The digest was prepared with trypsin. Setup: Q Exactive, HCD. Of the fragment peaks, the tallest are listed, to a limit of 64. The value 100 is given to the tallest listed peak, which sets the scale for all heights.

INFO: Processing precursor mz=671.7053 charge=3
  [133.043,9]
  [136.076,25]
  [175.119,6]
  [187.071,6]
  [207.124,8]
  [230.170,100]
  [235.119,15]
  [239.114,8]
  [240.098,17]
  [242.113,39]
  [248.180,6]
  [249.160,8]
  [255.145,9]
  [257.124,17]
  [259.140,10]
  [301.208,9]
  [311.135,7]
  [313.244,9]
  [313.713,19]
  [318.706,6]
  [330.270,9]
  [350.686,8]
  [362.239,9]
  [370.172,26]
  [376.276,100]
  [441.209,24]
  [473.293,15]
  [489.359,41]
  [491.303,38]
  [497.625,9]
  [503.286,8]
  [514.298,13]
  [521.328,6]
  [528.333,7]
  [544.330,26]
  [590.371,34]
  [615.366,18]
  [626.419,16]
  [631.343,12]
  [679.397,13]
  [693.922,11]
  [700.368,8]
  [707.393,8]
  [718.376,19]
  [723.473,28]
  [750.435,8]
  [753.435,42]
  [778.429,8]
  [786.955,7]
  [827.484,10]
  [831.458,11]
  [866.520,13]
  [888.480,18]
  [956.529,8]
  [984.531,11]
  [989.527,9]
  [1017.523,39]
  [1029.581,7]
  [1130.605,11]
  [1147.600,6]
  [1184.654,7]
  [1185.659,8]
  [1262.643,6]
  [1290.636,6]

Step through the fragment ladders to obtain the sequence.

The precursor's neutral mass is 2012.094 Da, given m/z 671.7053 and charge 3+.

Starting from water plus a proton (19.018), the y series reads from the C-terminus:
y1 376.276: +357.258 = K(+229.16)
y2 489.359: +113.083 = L/I
y3 626.419: +137.060 = H
y4 723.473: +97.054 = P
Mass difference, last y ion to MH+: 1289.63 = a gap of unknown composition

b-ion series, N-terminus onward, starting at 1.007 (a proton):
b2 503.286: +502.279 = a gap (could be C(+57.02) + L/I, or S + W, after taking off the terminal +229.16, in either order)
b3 631.343: +128.057 = Q
b4 718.376: +87.033 = S
b5 831.458: +113.082 = L/I
b6 888.480: +57.022 = G
b7 1017.523: +129.043 = E
b8 1130.605: +113.082 = L/I
b9 1290.636: +160.031 = C(+57.02)

Putting the steps together: [gap 502.279]QSLGELC[Carbamidomethyl]PHLK[TMT6plex]. This is not a full sequence. Each L may be isoleucine.

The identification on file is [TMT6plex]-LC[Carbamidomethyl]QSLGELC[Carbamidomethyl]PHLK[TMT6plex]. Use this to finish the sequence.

Gap 502.279 -> [TMT6plex]-LC[Carbamidomethyl] (502.278)
The peptide's calculated mass is 2012.095 Da.

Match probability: 99%
Annotated peaks: 133.043 (immonium C(cam)); 230.170 (tag ion); 313.713 (y(3)^2+); 362.239 (y(4)^2+); 376.276 (y(1)); 489.359 (y(2)); 503.286 (b(2)); 626.419 (y(3)); 631.343 (b(3)); 700.368 (b(4)-H2O); 718.376 (b(4)); 723.473 (y(4)); 831.458 (b(5)); 888.480 (b(6)); 989.527 (a(7)); 1017.523 (b(7)); 1130.605 (b(8)); 1262.643 (a(9)); 1290.636 (b(9))
Likely interfering peptide: [TMT6plex]-AINIADELPR, 2+, precursor 670.89. Ions: 175.119 (y(1)); 514.298 (y(4)); 528.333 (b(3)); 827.484 (b(6)); 956.529 (b(7))